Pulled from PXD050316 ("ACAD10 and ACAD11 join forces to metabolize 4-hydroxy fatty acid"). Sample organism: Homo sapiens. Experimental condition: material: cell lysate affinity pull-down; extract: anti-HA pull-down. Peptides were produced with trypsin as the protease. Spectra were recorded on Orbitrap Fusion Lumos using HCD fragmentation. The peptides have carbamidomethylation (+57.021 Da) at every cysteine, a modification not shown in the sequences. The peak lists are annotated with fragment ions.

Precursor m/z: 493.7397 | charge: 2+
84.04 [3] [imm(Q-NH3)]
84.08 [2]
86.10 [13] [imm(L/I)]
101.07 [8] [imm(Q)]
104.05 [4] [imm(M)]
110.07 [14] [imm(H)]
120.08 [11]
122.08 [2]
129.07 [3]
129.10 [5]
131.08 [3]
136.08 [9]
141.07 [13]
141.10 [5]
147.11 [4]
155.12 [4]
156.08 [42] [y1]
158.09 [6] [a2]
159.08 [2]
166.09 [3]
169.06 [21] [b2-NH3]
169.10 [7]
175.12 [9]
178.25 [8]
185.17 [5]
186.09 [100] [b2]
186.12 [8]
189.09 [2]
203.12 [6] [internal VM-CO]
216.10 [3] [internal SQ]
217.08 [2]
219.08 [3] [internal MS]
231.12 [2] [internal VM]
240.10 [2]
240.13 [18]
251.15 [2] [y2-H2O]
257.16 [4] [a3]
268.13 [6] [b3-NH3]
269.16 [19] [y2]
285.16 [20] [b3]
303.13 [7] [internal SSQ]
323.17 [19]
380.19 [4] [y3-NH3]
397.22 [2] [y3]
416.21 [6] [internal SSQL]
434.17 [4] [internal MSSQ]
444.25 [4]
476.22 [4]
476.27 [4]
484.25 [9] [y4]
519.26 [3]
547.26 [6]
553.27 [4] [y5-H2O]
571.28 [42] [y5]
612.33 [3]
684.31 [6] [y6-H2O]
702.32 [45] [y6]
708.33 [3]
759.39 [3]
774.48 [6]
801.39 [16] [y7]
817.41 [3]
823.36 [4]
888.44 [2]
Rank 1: ANVMSSQLH (99%)
Share of listed intensity explained: 69%
Protein: Neuroguidin (NGDN, Q8NEJ9)
Peptide ends: one end was not made by the enzyme